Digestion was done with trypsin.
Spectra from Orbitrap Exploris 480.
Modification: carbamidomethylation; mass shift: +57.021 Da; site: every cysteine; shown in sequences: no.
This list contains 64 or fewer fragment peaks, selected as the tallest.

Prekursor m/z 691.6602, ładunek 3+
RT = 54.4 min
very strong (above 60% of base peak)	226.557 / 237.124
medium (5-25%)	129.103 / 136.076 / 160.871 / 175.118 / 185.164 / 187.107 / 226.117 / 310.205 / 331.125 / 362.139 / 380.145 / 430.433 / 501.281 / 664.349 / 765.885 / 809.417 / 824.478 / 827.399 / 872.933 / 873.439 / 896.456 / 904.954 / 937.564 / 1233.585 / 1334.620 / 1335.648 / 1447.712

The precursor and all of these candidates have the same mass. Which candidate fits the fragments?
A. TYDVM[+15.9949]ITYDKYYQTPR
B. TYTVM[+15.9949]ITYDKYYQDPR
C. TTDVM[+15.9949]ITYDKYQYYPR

The answer is TYDVM[+15.9949]ITYDKYYQTPR, option A.

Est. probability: 99%
What each peak is:
- 136.076: imm(Y)
- 175.118: y1
- 237.124: a2
- 362.139: b3-H2O
- 380.145: b3
- 501.281: y4
- 664.349: y5
- 827.399: y6
- 1233.585: y9
- 1334.620: y10
- 1447.712: y11